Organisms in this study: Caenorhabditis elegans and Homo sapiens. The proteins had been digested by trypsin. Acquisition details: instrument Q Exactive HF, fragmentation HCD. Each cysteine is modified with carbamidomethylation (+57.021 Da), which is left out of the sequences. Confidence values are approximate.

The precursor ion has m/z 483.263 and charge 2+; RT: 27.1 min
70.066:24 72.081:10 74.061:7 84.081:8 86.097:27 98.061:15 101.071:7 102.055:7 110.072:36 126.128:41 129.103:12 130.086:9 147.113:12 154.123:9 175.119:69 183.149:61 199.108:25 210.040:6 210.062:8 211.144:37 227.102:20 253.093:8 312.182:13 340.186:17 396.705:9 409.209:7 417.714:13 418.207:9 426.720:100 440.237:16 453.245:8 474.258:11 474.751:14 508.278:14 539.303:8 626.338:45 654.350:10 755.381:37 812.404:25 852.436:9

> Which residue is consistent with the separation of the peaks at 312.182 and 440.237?
The two peaks differ by 128.055; this matches glutamine (Q), residue mass 128.059.

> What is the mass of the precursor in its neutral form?
964.511 Da; that is (m/z − 1.00728) times 2.

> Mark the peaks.
426.72 is y7^2+, 175.12 is y1, 183.15 is a2, 755.38 is y6, 211.14 is b2, 110.07 is H immonium, 86.10 is L/I immonium, 70.07 is P immonium, 440.24 is y3, 474.75 is p-17^2+, 508.28 is b5-18, 312.18 is y2, 417.71 is y7-18^2+, 474.26 is p-18^2+, 72.08 is V immonium, 654.35 is b6, 418.21 is y7-17^2+, 852.44 is y7, 101.07 is Q immonium, 102.06 is E immonium

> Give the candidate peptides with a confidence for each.
LPVSEQHR
P(correct): 95%
Could also be: nothing close

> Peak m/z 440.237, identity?
The ion observed at m/z 440.237 is y3. It represents the last 3 residues (QHR), charge 1+.